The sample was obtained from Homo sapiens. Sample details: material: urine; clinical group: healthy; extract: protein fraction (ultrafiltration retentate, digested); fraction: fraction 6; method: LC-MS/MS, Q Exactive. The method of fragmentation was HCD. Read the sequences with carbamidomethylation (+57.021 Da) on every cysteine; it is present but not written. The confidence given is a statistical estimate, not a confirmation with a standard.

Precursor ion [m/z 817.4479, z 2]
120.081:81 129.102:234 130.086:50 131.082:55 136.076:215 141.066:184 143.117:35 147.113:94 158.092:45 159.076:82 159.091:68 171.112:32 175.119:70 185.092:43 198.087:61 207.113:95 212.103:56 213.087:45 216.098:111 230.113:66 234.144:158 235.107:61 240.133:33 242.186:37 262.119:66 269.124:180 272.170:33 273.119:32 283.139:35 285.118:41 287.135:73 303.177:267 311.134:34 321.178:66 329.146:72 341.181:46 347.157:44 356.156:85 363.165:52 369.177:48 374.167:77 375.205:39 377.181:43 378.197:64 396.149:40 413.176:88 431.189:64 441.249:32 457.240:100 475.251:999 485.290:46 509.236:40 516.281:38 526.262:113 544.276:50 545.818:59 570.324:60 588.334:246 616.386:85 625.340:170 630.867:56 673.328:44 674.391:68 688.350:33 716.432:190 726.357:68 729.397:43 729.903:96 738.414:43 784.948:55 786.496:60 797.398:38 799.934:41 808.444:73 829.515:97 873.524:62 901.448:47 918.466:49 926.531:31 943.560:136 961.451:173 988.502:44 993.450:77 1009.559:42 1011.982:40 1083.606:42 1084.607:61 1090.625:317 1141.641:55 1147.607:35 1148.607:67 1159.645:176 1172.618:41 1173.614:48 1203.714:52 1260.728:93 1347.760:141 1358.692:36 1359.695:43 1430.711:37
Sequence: GTQSGIFNIKLPGSSK
Estimated confidence: 99%
Formula: C72H120N20O23; Precursor mass error: -1.4 ppm; Intensity explained: 66%; Cleavages seen: 14 of 15; Measured neutral mass: 1632.881 Da
Assigned peaks:
  147.113 y(1)
  234.144 y(2)
  321.178 y(3)
  378.197 y(4)
  475.251 y(5)
  588.334 y(6)
  716.432 y(7)
  829.515 y(8)
  943.560 y(9)
  1090.625 y(10)
  545.818 y(10)++
  1203.714 y(11)
  1260.728 y(12)
  630.867 y(12)++
  1347.760 y(13)
  674.391 y(13)++
  738.414 y(14)++
  159.076 b(2)
  287.135 b(3)
  374.167 b(4)
  431.189 b(5)
  544.276 b(6)
  918.466 b(9)
  1159.645 b(11)
  129.102 y(1)-H2O
  130.086 y(1)-NH3
  457.240 y(5)-H2O
  570.324 y(6)-H2O
  926.531 y(9)-NH3
  729.903 y(14)-NH3++
  141.066 b(2)-H2O
  269.124 b(3)-H2O
  356.156 b(4)-H2O
  413.176 b(5)-H2O
  526.262 b(6)-H2O
  673.328 b(7)-H2O
  901.448 b(9)-NH3
  1141.641 b(11)-H2O
  131.082 a(2)
  516.281 a(6)
  808.444 parent-H2O++
  143.117 internal GI-CO
  171.112 internal GI
  198.087 internal QS-H2O
  212.103 internal TQ-H2O
  216.098 internal QS
  230.113 internal TQ
  242.186 internal IK
  262.119 internal FN
  273.119 internal QSG
  329.146 internal PGSS
  375.205 internal IFN
  120.081 immonium F